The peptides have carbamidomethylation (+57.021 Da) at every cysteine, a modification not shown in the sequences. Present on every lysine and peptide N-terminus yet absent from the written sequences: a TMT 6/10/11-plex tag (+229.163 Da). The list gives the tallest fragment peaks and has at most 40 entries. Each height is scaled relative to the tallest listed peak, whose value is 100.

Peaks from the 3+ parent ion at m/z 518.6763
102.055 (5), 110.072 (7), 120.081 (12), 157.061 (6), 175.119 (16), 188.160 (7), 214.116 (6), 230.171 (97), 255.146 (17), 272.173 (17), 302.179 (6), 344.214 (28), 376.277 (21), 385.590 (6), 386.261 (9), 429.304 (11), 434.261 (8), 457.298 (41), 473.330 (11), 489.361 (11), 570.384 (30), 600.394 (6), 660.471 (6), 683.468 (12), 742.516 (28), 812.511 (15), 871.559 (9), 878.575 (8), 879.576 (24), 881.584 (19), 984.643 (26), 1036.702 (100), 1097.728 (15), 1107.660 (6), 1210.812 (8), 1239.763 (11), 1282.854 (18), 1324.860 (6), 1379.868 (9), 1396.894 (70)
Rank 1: NLILELKPR
P(correct): 0.99
PTMs: only the fixed ones; Monoisotopic mass: 1553.0070 Da; Precursor error: +0.0 ppm; Intensity explained: 52%; Cleavages seen: 7 of 8; Protein: Unconventional myosin-Va (MYO5A, Q9Y4I1); Protein positions: 1490-1498; Taxon: Homo sapiens; Measured neutral mass: 1553.007 Da
Peak labels:
m/z 230.171: cleaved tag
m/z 457.298: b2
m/z 570.384: b3
m/z 344.214: b1
m/z 742.516: y4
m/z 984.643: y6
m/z 1282.854: b7
m/z 272.173: y2
m/z 255.146: y2-17
m/z 175.119: y1
m/z 812.511: b5
m/z 1097.728: y7
m/z 683.468: b4
m/z 429.304: a2
m/z 871.559: y5
m/z 1210.812: y8
m/z 600.394: internal ELK
m/z 102.055: immonium E

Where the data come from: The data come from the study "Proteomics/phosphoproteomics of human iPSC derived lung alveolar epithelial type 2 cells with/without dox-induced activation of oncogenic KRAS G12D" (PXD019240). Sampled organism(s): Homo sapiens. Experimental condition: strain: iPSC line with NKX2-1 GFP and SFTPC tdTomato reporters; material: iPSC-derived alveolar epithelial type 2 cells; genotype: doxycycline-inducible KRAS G12D in AAVS1; extract: whole proteome; tmt mix: doxycycline vs vehicle. Proteolysis: trypsin. Instrument | Q Exactive HF-X. The software merged each recognised isotope cluster into one peak at charge 1.